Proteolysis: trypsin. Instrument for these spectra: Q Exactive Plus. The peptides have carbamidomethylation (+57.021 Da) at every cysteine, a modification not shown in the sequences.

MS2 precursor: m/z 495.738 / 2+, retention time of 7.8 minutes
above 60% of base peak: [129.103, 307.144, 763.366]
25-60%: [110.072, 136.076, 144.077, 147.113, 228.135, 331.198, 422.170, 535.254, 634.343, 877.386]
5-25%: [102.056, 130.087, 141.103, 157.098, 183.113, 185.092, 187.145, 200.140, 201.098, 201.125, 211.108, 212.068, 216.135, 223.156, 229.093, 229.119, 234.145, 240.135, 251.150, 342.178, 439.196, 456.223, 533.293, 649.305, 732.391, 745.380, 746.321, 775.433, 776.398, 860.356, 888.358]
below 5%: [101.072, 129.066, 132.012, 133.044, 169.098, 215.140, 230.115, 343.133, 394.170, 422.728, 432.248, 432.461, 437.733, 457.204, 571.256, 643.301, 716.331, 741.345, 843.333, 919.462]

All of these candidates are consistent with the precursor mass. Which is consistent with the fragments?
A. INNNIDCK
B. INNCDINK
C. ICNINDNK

The answer is A.

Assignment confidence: 0.99
Fragment annotation: 147.113 is y1 | 307.144 is y2 | 422.170 is y3 | 535.254 is y4 | 649.305 is y5 | 877.386 is y7 | 439.196 is y7^2 | 228.135 is b2 | 342.178 is b3 | 456.223 is b4 | 129.103 is y1-18 | 130.087 is y1-17 | 746.321 is y6-17 | 860.356 is y7-17 | 211.108 is b2-17 | 200.140 is a2 | 457.204 is int. NNID | 133.044 is C(cam) immonium